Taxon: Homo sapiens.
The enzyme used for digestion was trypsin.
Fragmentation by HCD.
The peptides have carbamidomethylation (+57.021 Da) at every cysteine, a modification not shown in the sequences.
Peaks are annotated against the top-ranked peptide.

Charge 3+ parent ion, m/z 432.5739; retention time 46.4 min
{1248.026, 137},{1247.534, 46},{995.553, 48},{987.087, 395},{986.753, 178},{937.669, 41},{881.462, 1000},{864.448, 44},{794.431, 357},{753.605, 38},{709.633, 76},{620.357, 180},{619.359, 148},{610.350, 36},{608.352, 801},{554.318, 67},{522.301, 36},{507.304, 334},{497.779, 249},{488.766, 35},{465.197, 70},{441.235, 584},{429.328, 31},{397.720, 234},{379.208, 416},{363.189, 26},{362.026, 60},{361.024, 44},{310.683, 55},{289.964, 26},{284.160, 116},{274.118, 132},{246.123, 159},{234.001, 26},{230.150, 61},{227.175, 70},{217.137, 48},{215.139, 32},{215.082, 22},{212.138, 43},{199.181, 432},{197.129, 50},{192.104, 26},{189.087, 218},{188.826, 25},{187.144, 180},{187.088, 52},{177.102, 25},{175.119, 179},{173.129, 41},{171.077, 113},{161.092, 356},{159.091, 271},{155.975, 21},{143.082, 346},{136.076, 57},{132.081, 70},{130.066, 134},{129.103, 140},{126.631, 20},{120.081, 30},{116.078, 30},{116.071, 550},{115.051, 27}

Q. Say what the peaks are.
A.
ion	m/z
y1	175.119
y3	379.208
y4	507.304
y5	608.352
y6	794.431
y6(2+)	397.720
y7	881.462
y7(2+)	441.235
y8(2+)	497.779
y9(2+)	554.318
b2	189.087
b2-H2O	171.077
b3-H2O	284.160
a2	161.092
int(TL-CO)	187.144
int(TL-H2O)	197.129
int(LI-CO)	199.181
int(TK-H2O)	212.138
int(TL)	215.139
int(LI)	227.175
int(TK)	230.150
int(SW-CO)	246.123
int(SW)	274.118
F immonium	120.081
W immonium	159.091

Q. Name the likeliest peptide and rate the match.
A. STLISWTKGFR
Estimated confidence: very strong

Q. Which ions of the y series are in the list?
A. y1, y3, y4, y5, y6, y7, y8 and y9.

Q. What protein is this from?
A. Hexokinase-3 (HK3, P52790), residues 179 to 189.